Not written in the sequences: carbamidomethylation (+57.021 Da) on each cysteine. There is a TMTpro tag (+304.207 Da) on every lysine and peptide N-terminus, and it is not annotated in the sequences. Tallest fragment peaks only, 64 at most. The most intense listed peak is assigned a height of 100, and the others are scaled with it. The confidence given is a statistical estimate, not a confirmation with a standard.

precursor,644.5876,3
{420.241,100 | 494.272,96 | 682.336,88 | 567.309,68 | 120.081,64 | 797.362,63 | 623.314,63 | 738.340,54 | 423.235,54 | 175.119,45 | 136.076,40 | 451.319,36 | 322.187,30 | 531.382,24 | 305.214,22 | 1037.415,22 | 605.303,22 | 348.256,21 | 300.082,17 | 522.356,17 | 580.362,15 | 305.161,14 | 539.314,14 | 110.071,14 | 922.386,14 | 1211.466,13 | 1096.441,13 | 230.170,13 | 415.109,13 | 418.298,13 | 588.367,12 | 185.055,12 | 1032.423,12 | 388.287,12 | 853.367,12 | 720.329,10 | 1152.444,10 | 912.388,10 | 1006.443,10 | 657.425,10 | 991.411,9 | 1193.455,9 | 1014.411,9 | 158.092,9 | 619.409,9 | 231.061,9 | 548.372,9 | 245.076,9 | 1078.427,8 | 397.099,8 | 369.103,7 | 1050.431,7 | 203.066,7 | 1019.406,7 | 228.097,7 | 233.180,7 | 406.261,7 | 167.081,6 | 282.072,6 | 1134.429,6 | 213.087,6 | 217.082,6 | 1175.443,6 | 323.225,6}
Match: DFDDDS(ph)DDEATFR (high)
Precursor mass error: -1.1 ppm | Matched intensity: 69% | Cleavages seen: 12 of 12 | Protein: Poly(A) binding protein, cytoplasmic 1-like 2A (Pabpc1l2b, A0A8I5ZSJ2) | Taxon: Rattus norvegicus | Observed mass: 1930.741 Da | Residues whose order the peaks leave open: none
Labelled peaks: 420.24 -> b1 | 494.27 -> y4 | 682.34 -> b3 | 567.31 -> b2 | 120.08 -> Imm-F | 797.36 -> b4 | 623.31 -> y5 | 738.34 -> y6 | 423.24 -> y3 | 175.12 -> y1 | 322.19 -> y2 | 305.21 -> tag ion | 1037.42 -> y9-H3PO4 | 605.30 -> y5-H2O | 305.16 -> y2-NH3 | 539.31 -> a2 | 922.39 -> y8-H3PO4 | 1211.47 -> b8-H3PO4 | 1096.44 -> b7-H3PO4 | 853.37 -> y7 | 720.33 -> y6-H2O | 1152.44 -> y10-H3PO4 | 912.39 -> b5 | 158.09 -> y1-NH3 | 231.06 -> internal DD | 245.08 -> internal DE | 203.07 -> internal DD-CO | 217.08 -> internal DE-CO

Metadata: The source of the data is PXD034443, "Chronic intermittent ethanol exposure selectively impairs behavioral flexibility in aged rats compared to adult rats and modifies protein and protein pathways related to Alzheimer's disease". Species of origin: Rattus norvegicus. Recorded for this sample: material: hippocampus; time: aged (70 weeks old at start); extract: phosphopeptide enrichment; tmt mix: ethanol gavage and water gavage rats; fraction: 11. For digestion, trypsin was used. Source instrument: Q Exactive HF.